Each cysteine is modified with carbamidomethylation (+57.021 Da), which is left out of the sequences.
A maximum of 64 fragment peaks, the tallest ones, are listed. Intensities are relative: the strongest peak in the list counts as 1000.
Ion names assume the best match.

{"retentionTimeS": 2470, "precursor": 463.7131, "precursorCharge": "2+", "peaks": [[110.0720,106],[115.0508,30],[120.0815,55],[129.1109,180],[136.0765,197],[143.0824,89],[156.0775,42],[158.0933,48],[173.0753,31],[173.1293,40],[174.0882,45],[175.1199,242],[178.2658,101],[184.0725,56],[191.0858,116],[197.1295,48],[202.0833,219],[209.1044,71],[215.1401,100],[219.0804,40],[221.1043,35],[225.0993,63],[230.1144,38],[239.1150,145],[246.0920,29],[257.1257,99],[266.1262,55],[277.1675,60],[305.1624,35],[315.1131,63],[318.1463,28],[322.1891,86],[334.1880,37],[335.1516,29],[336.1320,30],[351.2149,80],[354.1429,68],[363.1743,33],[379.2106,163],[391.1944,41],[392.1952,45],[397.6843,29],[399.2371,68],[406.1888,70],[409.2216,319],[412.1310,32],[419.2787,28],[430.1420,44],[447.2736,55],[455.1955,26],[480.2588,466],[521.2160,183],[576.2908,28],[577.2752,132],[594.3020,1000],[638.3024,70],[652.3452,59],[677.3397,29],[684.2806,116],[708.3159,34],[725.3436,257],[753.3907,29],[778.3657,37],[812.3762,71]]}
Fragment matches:
175.1199 y1
322.1891 y2
409.2216 y3
480.2588 y4
594.3020 y5
725.3436 y6
363.1743 y6++
812.3762 y7
115.0508 b2
202.0833 b3
158.0933 y1-NH3
305.1624 y2-NH3
392.1952 y3-NH3
576.2908 y5-H2O
577.2752 y5-NH3
708.3159 y6-NH3
397.6843 y7-H2O++
184.0725 b3-H2O
315.1131 b4-H2O
430.1420 b5-NH3
174.0882 a3
455.1955 p-NH3++
191.0858 int. SM-CO
219.0804 int. SM
246.0920 int. MN
120.0815 imm F
Call: GGSMNASFR - confident, 99%
Modified residues: none | Theoretical neutral mass: 925.4076 Da | Explained intensity: 56% | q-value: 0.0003 | Protein's organism: Rhizobium etli | Order not fixed by the main ion series: none

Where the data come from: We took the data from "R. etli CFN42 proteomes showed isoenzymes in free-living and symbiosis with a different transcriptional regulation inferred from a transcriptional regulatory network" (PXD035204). The sample material stems from Rhizobium etli CFN 42. Conditions of this sample: strain: CFN42; material: bacteroids from root nodules; setting: symbiosis with Phaseolus vulgaris; time: 18 days post-inoculation. Enzyme: trypsin. The fragmentation method was HCD, and the measurements were made on LTQ.